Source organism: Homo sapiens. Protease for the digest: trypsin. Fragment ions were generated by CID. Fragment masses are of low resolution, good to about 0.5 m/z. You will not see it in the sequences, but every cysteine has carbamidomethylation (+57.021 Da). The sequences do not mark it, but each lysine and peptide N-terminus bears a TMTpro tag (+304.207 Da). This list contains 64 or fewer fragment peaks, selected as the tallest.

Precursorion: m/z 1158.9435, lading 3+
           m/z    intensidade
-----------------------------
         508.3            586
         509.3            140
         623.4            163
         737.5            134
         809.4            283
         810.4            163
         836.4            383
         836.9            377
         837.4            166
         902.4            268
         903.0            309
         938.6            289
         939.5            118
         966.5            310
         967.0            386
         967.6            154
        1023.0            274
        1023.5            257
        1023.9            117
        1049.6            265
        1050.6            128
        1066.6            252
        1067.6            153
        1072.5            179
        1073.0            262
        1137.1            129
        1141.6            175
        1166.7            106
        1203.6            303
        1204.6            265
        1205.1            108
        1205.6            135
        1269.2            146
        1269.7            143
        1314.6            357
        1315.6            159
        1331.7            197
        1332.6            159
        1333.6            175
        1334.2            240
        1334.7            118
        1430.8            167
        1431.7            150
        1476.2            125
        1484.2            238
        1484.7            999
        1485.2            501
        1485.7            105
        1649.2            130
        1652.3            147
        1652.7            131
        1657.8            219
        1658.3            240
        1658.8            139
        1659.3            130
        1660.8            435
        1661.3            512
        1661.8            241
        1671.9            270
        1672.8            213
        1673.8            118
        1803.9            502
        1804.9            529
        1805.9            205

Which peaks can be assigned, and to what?
508.3 y2 | 623.4 y3 | 809.4 y4 | 1066.6 y6 | 1203.6 y7 | 1331.7 y8 | 1430.8 y9 | 1671.9 y12 | 836.4 y12++ | 737.5 b1 | 1166.7 b5 | 1803.9 b10 | 902.4 b10++ | 967.0 b12++ | 1023.0 b13++ | 1073.0 b14++ | 1137.1 b15++ | 1269.2 b17++ | 1333.6 b18++ | 1484.7 b20++ | 1314.6 y8-NH3 | 938.6 y5 or a3 | 1049.6 b4-H2O or y6-NH3 | 509.3 y2 isotope | 810.4 y4 isotope | 1315.6 y8-NH3 isotope | 1332.6 y8 isotope | 1431.7 y9 isotope | 1672.8 y12 isotope | 1804.9 b10 isotope

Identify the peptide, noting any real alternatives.
  KTQTVCNFTDGALVQHQEWDGK (99%)

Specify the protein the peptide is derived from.
Fatty acid-binding protein 5 (FABP5, Q01469), residues 82 to 103.

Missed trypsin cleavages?
The sequence shows 1: after K1.